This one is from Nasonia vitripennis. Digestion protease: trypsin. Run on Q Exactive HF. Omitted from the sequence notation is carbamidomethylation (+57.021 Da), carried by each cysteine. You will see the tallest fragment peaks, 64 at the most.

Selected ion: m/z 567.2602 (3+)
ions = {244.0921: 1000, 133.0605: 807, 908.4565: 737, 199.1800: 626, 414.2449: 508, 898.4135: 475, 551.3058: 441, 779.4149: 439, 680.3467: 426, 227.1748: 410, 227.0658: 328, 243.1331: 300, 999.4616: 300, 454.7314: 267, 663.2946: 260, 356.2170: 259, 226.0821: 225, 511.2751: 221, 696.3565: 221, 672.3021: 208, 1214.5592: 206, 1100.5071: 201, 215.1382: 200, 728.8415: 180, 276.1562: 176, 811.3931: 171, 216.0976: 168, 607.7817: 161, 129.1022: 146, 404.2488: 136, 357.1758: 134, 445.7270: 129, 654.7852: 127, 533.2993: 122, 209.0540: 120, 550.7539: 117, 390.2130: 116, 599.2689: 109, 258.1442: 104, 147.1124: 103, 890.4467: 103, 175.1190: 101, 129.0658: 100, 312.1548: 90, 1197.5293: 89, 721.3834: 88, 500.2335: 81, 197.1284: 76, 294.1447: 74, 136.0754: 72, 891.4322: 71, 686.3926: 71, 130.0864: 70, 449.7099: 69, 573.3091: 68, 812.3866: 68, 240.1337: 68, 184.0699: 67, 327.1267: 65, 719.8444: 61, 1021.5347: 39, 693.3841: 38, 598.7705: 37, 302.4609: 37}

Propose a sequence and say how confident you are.
DQIENTTSDYEKEK
Estimated confidence: secure
Other candidates: -

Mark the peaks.
y(1)-H2O (129.1022); y(1)-NH3 (130.0864); immonium Y (136.0754); y(1) (147.1124); int(IE-CO) (215.1382); a(2) (216.0976); b(2)-H2O (226.0821); b(2)-NH3 (227.0658); int(IE) (243.1331); b(2) (244.0921); y(2)-H2O (258.1442); y(2) (276.1562); b(3) (357.1758); y(3) (404.2488); y(7) 2+ (449.7099); y(8) 2+ (500.2335); y(9) 2+ (550.7539); y(10)-H2O 2+ (598.7705); y(10)-NH3 2+ (599.2689); y(10) 2+ (607.7817); y(11)-H2O 2+ (663.2946); y(11) 2+ (672.3021); y(5) (696.3565); y(12) 2+ (728.8415); y(7) (898.4135); y(8) (999.4616); y(9) (1100.5071); y(10)-NH3 (1197.5293); y(10) (1214.5592)
Probably mixed in: LLEVEHPAAR/2 at m/z 567.82, with y(1) (175.1190); b(2) (227.1748); b(3) (356.2170); y(4) (414.2449); y(5) (551.3058); y(6) (680.3467); b(6) (721.3834); y(7) (779.4149); y(8) (908.4565); y(9) (1021.5347)